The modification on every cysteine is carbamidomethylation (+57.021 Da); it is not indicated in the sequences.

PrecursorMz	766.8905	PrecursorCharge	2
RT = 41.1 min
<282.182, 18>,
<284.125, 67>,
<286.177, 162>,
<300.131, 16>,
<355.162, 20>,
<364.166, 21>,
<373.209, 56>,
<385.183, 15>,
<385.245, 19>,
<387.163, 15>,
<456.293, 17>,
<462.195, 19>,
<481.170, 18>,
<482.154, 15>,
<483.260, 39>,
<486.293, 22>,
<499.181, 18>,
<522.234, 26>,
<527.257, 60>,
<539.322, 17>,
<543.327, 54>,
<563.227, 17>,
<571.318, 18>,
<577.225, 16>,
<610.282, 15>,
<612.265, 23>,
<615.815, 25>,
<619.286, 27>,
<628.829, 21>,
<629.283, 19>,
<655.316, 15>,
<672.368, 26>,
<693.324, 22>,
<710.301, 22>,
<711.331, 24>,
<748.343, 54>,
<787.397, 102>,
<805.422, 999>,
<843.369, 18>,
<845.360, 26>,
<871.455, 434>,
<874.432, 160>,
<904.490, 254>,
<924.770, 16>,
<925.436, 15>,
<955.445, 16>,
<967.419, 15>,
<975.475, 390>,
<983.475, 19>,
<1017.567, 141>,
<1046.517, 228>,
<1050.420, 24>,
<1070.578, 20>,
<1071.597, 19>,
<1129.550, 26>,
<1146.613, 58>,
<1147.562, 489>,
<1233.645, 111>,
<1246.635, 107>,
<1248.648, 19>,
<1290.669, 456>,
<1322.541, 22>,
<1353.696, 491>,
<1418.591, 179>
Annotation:
  805.422 y(7)
  904.490 y(8)
  1017.567 y(9)
  1146.613 y(10)
  1233.645 y(11)
  1290.669 y(12)
  300.131 b(3)
  387.163 b(4)
  629.283 b(6)
  499.181 b(5)-17
  612.265 b(6)-17
  711.331 b(7)-17
Peptide call: NQGSELVPATTYPR
Estimated confidence: 90%
Elemental formula: C66H105N19O23
Intensity explained: 36%
Cleavages seen: 6 of 13
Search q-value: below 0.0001
Protein match: YbbR-like domain-containing protein (FUT82_13525, A0A0B7GU25)
Residues: 49-62
Observed mass: 1531.766 Da
Stretches of unproven order: N1-Q2, P8-R14
Likely co-fragmented peptide: SVVVTATSDESPLAR, 2+, precursor 766.40. Ions: b(3) 286.177, b(4) 385.245, y(4) 456.293, b(5) 486.293, y(5) 543.327, y(6) 672.368, y(7) 787.397, y(8) 874.432, y(9) 975.475, y(10) 1046.517, y(11) 1147.562, y(12) 1246.635

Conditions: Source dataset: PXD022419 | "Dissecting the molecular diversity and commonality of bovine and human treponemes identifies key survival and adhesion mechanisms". Sample details: organism: Treponema phagedenis; material: cell pellet. Protease used: trypsin. The spectra were recorded on Q Exactive.